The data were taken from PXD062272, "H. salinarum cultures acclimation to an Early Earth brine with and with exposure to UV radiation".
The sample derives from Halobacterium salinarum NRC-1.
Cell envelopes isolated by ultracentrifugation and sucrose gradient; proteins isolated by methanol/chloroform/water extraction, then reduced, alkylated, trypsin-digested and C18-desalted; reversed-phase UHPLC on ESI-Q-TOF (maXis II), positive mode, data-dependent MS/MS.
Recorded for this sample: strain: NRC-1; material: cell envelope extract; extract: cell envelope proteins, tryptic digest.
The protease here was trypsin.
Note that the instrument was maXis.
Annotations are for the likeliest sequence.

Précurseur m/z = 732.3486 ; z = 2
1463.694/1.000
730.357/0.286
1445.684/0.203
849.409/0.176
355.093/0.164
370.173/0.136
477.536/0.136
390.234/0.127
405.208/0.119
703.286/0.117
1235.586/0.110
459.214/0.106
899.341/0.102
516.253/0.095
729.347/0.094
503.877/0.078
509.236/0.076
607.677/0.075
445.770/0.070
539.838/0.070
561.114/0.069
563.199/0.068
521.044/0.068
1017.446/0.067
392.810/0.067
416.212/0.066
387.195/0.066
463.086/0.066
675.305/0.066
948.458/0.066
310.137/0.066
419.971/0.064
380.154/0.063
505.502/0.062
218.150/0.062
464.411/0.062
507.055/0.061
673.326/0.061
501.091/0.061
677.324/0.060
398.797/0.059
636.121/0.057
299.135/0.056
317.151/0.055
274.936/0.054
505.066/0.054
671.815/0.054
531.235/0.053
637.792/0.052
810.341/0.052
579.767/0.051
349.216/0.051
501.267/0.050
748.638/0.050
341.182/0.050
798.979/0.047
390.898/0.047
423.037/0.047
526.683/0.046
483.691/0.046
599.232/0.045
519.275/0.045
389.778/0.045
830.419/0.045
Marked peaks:
* 218.150 = y2 +AK
* 390.234 = y4 +TA
* 519.275 = y5 +E
* 849.409 = y8 +SQD
* 948.458 = y9 +V
* 317.151 = b3 +TQS
* 501.267 = y5-H2O
* 673.326 = y13-NH3^2
* 299.135 = b3-H2O
* 370.173 = b4-H2O
* 1463.694 = precursor
Putative IDs:
1. TQSAQVSQDETAAK [good, 90%]
Chemical formula: C58H98N18O26
Precursor error: -5.0 ppm
Cleavages seen: 6 of 13
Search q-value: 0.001
Taxon: Halobacterium salinarum
Residues whose order the peaks leave open: T1-S3, A4-Q5, S7-D9, T11-A12, A13-K14